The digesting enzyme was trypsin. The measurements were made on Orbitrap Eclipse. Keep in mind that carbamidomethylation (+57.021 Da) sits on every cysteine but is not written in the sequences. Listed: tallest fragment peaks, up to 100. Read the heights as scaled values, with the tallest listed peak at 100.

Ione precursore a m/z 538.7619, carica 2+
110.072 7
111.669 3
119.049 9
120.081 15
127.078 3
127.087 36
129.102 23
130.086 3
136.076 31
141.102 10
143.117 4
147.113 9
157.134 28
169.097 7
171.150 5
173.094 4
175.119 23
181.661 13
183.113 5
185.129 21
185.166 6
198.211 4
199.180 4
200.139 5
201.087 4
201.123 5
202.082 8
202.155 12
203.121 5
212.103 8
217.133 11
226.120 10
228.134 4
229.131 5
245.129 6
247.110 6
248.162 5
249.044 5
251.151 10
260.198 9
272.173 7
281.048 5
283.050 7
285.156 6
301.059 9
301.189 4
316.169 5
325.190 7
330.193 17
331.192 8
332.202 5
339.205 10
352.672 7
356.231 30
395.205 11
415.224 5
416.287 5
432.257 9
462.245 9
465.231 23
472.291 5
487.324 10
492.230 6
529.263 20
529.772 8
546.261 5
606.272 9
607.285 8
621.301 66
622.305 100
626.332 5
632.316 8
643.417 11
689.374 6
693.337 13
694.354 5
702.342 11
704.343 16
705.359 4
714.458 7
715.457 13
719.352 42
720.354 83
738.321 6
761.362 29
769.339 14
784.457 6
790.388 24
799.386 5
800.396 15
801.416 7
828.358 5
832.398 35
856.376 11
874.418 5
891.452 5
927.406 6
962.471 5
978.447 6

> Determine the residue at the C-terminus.
The residue is arginine (R).

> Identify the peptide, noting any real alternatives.
- FPAGPPDGYR (confident)

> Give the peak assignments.
120.081 (immonium F) | 136.076 (immonium Y) | 175.119 (y1) | 217.133 (a2) | 245.129 (b2) | 316.169 (b3) | 352.672 (y6^2+) | 395.205 (y3) | 465.231 (y9^2+) | 492.230 (y4-H2O) | 607.285 (y5) | 704.343 (y6) | 761.362 (y7) | 832.398 (y8)
Further peaks fit a co-eluting peptide: SNMGHTQAAAGVAGVIK [z=3] - 147.113 (y1) | 202.082 (b2) | 260.198 (y2) | 416.287 (y4) | 487.324 (y5) | 643.417 (y7) | 714.458 (y8)